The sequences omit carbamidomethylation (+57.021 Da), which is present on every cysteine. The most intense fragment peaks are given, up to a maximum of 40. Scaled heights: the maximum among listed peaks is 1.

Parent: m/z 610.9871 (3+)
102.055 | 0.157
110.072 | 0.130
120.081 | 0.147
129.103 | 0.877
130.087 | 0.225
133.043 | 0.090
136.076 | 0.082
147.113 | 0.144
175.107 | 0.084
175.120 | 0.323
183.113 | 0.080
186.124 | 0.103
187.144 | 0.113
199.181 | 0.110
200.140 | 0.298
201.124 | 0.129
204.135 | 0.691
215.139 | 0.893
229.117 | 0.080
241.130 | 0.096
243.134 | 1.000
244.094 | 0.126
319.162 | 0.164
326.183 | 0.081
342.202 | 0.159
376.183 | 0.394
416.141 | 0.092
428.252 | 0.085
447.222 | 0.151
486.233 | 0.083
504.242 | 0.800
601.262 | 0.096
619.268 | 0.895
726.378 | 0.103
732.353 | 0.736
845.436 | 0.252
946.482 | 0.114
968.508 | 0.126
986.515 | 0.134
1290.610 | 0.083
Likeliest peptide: IEVAKENTTIIDGAGDGK
Probability correct: 99%
Mods: none
Formula: C77H131N21O30
Monoisotopic mass: 1829.9371 Da
Share of listed intensity explained: 85%
Protein: Chaperonin GroEL (groEL, Q7WNS4)
Residues: 323-340
Neutral mass: 1829.939 Da
Order not fixed by the main ion series: I1-E2, A4-K5, E6-T8
Peak annotations:
m/z 102.055: imm. E
m/z 129.103: y1-H2O
m/z 130.087: y1-NH3
m/z 147.113: y1
m/z 186.124: y2-H2O
m/z 200.140: int. AK
m/z 201.124: int. EV-CO
m/z 204.135: y2
m/z 215.139: a2
m/z 229.117: int. EV
m/z 243.134: b2
m/z 244.094: int. EN
m/z 319.162: y3
m/z 342.202: b3
m/z 376.183: y4
m/z 428.252: int. EVAK
m/z 447.222: y5
m/z 486.233: y6-H2O
m/z 504.242: y6
m/z 601.262: y7-H2O
m/z 619.268: y7
m/z 732.353: y8
m/z 845.436: y9
m/z 946.482: y10
m/z 968.508: b9-H2O
m/z 986.515: b9
m/z 1290.610: y13

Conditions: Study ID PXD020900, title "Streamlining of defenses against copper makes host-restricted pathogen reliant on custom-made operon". The sample derives from Bordetella bronchiseptica. The sample: material: cells; medium: Stainer-Scholte medium. enzyme=trypsin. Spectra from Q Exactive.